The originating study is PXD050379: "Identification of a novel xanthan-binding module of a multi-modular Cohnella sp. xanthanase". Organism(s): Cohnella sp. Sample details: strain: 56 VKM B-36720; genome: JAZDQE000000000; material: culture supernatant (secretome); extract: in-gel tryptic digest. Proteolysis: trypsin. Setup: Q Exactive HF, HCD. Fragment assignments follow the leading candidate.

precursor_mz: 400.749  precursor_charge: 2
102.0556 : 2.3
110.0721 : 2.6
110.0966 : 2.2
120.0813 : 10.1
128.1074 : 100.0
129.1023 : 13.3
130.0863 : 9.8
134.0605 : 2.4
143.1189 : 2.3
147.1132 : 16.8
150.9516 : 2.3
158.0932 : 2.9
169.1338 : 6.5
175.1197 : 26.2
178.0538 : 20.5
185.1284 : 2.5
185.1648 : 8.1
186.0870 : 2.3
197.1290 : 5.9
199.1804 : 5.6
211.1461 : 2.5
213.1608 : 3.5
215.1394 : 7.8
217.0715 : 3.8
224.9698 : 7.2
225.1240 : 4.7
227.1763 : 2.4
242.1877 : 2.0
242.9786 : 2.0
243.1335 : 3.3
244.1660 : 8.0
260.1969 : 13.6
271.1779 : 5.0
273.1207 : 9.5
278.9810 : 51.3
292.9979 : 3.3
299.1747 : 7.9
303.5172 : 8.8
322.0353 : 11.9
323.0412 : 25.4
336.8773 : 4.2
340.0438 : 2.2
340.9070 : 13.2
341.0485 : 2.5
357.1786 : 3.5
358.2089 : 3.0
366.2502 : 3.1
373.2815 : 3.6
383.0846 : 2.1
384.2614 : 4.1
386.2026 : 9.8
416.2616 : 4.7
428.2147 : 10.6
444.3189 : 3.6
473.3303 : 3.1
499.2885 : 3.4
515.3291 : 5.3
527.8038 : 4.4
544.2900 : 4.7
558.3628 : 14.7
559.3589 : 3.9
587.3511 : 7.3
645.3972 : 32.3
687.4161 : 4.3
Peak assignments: a1 128.1074, y1-H2O 129.1023, y1-NH3 130.0863, y1 147.1132, a2 215.1394, b2-H2O 225.1240, y2-H2O 242.1877, b2 243.1335, y2 260.1969, SNA internal 273.1207, NAL internal 299.1747, b3 357.1786, y3 373.2815, SNAL internal 386.2026, b4 428.2147, y4 444.3189, y5 558.3628, y6 645.3972
Call: [Acetyl]-LSNALIK (prob. 0.90)
Elemental formula: C36H65N9O11
Calculated mass: 799.4804 Da
Bond coverage: 6 of 6
Observed mass: 799.483 Da
Residues whose order the peaks leave open: none